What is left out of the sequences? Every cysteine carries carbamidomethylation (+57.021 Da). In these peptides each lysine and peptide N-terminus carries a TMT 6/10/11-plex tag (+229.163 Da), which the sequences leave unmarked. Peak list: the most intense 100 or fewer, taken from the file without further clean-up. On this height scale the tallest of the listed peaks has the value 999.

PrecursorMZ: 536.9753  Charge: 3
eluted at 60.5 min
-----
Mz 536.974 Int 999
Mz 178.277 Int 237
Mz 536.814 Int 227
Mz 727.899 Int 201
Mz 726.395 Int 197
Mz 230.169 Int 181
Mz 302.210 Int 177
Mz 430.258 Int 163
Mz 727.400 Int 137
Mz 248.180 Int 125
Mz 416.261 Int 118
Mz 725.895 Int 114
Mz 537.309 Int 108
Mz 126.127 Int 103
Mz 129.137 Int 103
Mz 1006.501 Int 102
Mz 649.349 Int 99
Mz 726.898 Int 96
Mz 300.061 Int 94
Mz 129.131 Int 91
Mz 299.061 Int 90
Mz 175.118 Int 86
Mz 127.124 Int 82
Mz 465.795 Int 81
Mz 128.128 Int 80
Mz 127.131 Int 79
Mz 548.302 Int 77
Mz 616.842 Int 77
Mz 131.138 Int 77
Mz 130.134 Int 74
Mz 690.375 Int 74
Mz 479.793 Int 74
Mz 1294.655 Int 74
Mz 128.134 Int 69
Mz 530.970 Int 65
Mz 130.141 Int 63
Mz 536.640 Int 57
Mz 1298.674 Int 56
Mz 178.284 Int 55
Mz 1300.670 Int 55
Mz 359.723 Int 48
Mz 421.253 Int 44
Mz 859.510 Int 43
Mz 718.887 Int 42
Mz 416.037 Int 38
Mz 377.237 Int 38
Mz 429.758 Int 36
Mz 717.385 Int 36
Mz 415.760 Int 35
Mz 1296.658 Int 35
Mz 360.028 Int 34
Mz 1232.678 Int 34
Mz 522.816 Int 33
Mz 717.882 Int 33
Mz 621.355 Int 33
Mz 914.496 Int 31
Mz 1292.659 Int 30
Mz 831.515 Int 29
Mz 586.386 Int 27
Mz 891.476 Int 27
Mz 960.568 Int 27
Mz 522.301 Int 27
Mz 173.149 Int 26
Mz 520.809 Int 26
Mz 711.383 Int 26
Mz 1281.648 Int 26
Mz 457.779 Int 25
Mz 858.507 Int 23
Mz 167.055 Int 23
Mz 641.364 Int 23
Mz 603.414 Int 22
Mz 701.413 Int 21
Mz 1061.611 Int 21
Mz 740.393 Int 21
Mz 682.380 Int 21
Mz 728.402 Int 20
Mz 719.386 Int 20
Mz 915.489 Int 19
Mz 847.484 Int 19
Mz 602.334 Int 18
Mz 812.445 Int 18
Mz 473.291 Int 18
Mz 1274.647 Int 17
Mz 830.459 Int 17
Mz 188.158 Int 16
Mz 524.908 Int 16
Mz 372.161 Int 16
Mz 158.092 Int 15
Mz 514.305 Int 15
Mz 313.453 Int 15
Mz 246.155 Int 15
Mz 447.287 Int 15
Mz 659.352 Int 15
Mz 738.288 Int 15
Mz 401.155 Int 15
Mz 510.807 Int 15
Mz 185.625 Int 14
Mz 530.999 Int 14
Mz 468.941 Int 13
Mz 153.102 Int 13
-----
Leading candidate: FGNTLEDKAR
Estimated probability: 0.99
PTMs: only the fixed ones; Calculated mass: 1607.9037 Da; Error: +0.2 ppm; Backbone bonds with an ion: 8 of 9; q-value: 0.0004; Source protein: Apolipoprotein C-I (APOC1, P56595); Residues: 44-53; Residues whose order the peaks leave open: G2-N3
Annotated peaks: reporter ion 126.13, reporter ion 127.12, reporter ion 127.13, reporter ion 128.13, reporter ion 128.13, reporter ion 129.13, reporter ion 129.14, reporter ion 130.13, reporter ion 130.14, reporter ion 131.14, y1-NH3 158.09, y1 175.12, whole tag 230.17, y2 246.16, y3²⁺ 302.21, y4²⁺ 359.72, b1 377.24, y7-H2O²⁺ 522.30, prec-H2O³⁺ 530.97, prec³⁺ 536.97, prec³⁺+i 537.31, b3 548.30, y3-NH3 586.39, int(EDK) 602.33, y3 603.41, y9²⁺ 616.84, a4 621.36, b4 649.35, b8²⁺ 682.38, y4-NH3 701.41, y5-NH3 830.46, y5 847.48, b6 891.48, y6 960.57, b7 1006.50, y7 1061.61, y9 1232.68

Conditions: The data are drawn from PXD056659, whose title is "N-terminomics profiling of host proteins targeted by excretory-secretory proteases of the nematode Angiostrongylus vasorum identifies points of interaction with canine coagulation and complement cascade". Species listed for the study: Canis lupus familiaris and Angiostrongylus vasorum. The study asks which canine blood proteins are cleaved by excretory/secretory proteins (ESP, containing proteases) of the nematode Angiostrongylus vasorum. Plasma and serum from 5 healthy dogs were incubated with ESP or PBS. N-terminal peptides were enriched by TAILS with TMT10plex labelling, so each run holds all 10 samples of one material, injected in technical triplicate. Proteins were cut into peptides with trypsin. Measured on Orbitrap Fusion Lumos (HCD).